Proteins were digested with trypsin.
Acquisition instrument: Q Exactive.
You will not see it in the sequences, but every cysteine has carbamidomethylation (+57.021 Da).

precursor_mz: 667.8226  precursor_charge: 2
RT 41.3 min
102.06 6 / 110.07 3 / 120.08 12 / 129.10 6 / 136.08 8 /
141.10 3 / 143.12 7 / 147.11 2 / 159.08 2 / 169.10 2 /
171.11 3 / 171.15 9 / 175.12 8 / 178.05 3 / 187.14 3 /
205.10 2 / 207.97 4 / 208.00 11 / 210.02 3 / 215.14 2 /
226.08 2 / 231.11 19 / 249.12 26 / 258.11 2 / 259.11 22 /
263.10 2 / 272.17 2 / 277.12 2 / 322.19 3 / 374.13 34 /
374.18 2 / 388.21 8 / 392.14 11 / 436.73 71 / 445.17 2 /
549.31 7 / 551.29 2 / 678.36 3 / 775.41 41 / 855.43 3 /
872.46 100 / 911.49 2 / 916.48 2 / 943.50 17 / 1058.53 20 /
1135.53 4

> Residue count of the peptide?
The peptide has 11 residues.

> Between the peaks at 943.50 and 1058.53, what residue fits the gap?
A difference of 115.03 is observed; it matches aspartate (D), residue mass 115.03.

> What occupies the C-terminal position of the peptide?
Residue: arginine (R).

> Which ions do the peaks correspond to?
ion	m/z
a1	102.06
F immonium	120.08
AP-CO internal	141.10
AP internal	169.10
y1	175.12
a2	249.12
EQ internal	258.11
b2-H2O	259.11
FD internal	263.10
b2	277.12
y2	322.19
b3-H2O	374.13
y6^2	388.21
b3	392.14
y7^2	436.73
b4-H2O	445.17
y4	549.31
y5	678.36
y6	775.41
y7-NH3	855.43
y7	872.46
y8	943.50
y9	1058.53

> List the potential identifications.
EFDAPPEQVFR (very strong, 99%)

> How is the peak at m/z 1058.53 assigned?
Ion: y9. m/z: 1058.53. Corresponds to the last 9 residues (DAPPEQVFR), charge 1+.

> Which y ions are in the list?
y1, y2, y4, y5, y6, y7, y8 and y9.